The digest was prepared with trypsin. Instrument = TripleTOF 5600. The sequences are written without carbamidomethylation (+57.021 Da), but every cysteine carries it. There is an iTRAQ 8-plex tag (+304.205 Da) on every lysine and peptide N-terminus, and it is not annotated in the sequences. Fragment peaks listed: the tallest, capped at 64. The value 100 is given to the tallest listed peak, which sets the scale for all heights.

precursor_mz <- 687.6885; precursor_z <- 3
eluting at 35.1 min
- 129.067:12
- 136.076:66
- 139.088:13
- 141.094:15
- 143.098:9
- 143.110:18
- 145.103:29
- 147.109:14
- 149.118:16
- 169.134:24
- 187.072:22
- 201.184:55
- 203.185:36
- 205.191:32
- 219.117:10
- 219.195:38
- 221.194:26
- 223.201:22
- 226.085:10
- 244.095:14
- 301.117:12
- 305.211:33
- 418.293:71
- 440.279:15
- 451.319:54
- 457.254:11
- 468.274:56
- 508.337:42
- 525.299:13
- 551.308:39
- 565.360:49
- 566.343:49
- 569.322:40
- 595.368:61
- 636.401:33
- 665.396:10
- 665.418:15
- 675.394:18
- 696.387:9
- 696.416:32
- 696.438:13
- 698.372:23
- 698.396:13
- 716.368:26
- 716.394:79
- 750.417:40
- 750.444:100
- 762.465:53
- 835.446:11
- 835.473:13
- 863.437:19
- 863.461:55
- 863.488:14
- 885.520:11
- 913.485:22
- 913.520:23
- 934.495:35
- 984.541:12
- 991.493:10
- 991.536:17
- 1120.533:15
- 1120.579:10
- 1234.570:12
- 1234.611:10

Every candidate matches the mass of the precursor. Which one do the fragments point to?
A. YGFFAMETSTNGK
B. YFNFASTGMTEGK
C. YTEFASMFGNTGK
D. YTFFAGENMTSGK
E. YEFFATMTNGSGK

Answer: D

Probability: 99%
Identified fragments: 136.076 (imm(Y)), 305.211 (cleaved tag), 440.279 (a(1)), 451.319 (y(1)), 468.274 (b(1)), 508.337 (y(2)), 551.308 (b(2)-H2O), 569.322 (b(2)), 595.368 (y(3)), 696.416 (y(4)), 698.372 (b(3)-H2O), 716.394 (b(3)), 863.461 (b(4)), 934.495 (b(5)), 991.536 (b(6)), 1120.579 (b(7)), 1234.611 (b(8))